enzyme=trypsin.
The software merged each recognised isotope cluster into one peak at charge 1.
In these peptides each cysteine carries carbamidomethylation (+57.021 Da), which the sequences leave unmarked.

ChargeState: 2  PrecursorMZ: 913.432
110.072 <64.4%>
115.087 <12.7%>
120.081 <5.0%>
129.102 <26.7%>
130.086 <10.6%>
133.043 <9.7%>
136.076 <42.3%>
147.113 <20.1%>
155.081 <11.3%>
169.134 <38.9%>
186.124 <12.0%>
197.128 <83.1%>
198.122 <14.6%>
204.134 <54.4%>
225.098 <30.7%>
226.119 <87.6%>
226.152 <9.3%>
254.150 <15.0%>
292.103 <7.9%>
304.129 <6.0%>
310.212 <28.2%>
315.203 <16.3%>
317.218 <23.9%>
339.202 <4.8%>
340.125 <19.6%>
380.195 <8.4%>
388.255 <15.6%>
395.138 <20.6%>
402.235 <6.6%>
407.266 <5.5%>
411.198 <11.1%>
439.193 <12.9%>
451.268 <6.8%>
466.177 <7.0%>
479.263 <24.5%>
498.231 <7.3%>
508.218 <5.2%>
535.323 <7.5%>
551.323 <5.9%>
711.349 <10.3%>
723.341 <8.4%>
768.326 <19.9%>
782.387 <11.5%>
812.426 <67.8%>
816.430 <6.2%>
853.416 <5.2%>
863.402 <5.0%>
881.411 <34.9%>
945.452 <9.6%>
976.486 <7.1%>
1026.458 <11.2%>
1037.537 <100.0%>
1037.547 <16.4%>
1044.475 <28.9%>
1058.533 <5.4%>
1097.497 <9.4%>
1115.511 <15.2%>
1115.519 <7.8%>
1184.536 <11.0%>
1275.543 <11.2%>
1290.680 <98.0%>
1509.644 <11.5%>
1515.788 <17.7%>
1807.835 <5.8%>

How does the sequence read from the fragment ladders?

For the precursor at m/z 913.432 in charge state 2+, the neutral mass is 1824.849 Da.

With water plus a proton (19.018) as the starting point, the y ladder from the C-terminus reads:
y1 147.113: +128.095 = K
y2 204.134: +57.021 = G
y3 317.218: +113.084 = L/I
y4 388.255: +71.037 = A
y5 551.323: +163.068 = Y
y6 711.349: +160.026 = C(+57.02)
y7 782.387: +71.038 = A
y8 945.452: +163.065 = Y
y9 1058.533: +113.081 = L/I
From the last y ion to the intact peptide (MH+): 767.32 = an unread stretch

b ladder (N-terminus first), start = proton (1.007):
b2 225.098: +224.091 = a gap (could be H + S, in either order)
b3 340.125: +115.027 = D
b4 439.193: +99.068 = V
b 768.326: +329.133 = an unread stretch
b 881.411: +113.085 = L/I
b 1044.475: +163.064 = Y
b 1115.511: +71.036 = A
b 1275.543: +160.032 = C(+57.02)
b 1509.644: +234.101 = a gap (could be A + Y, or F + S, or H + P, in either order)
From the end of the b ladder to the whole peptide (MH+, less water): 298.20 = an unread stretch

Sequence with mass gaps: {224.091}DV{329.133}LYACYALGK. L = Leu or Ile.

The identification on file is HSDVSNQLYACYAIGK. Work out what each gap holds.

The gap of 224.091 is HS, calculated 224.091.
The gap of 329.133 is SNQ, calculated 329.134.
The peptide's calculated mass is 1824.846 Da.

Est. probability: 99%
Fragment assignments: 147.113 -> y(1), 204.134 -> y(2), 317.218 -> y(3), 388.255 -> y(4), 551.323 -> y(5), 711.349 -> y(6), 782.387 -> y(7), 945.452 -> y(8), 1058.533 -> y(9), 225.098 -> b(2), 340.125 -> b(3), 439.193 -> b(4), 768.326 -> b(7), 881.411 -> b(8), 1044.475 -> b(9), 1115.511 -> b(10), 1275.543 -> b(11), 1509.644 -> b(13), 129.102 -> y(1)-H2O, 130.086 -> y(1)-NH3, 186.124 -> y(2)-H2O, 508.218 -> b(5)-H2O, 863.402 -> b(8)-H2O, 1026.458 -> b(9)-H2O, 1097.497 -> b(10)-H2O, 411.198 -> a(4), 853.416 -> a(8), 395.138 -> internal-YAC, 466.177 -> internal-ACYA, 110.072 -> imm(H), 133.043 -> imm(C(cam)), 136.076 -> imm(Y)